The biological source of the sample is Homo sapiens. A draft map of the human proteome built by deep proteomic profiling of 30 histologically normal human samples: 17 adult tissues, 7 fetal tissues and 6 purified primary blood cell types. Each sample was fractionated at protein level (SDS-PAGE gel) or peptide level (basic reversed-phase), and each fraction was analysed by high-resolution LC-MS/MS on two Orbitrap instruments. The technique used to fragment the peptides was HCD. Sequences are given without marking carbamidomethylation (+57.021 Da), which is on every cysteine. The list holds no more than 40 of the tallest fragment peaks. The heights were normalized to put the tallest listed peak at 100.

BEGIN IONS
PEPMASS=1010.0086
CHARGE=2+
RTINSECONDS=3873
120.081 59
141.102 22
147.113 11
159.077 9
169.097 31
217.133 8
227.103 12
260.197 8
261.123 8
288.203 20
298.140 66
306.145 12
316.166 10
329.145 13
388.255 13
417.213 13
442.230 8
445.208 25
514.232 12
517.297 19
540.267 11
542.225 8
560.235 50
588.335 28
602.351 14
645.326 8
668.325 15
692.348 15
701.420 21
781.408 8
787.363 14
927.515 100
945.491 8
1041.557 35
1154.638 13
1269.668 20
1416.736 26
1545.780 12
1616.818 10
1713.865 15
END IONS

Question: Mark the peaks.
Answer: F immonium = 120.081, int PA-CO = 141.102, y(1) = 147.113, b(2) = 159.077, int PA = 169.097, int PE = 227.103, y(2) = 260.197, int PAE = 298.140, b(3) = 306.145, int AFP = 316.166, int AEQ = 329.145, y(3) = 388.255, int LAEQ = 442.230, int FPAE = 445.208, y(4) = 517.297, int PELAE = 540.267, int PAEFD = 560.235, y(5) = 588.335, int PELAEQ = 668.325, y(6) = 701.420, y(8) = 927.515, y(9) = 1041.557, y(10) = 1154.638, y(11) = 1269.668, y(12) = 1416.736, y(13) = 1545.780, y(14) = 1616.818, y(15) = 1713.865

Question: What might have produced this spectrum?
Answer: SAFPAEFDLNPELAEQIK (near certain, 99%)

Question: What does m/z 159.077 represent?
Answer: Identity of m/z 159.077: b(2) - the first 2 residues (SA), charge 1+.

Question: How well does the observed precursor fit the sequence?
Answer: m/z calculated: 1010.0071. Resulting error: +1.5 ppm.

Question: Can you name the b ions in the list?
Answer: b2 and b3.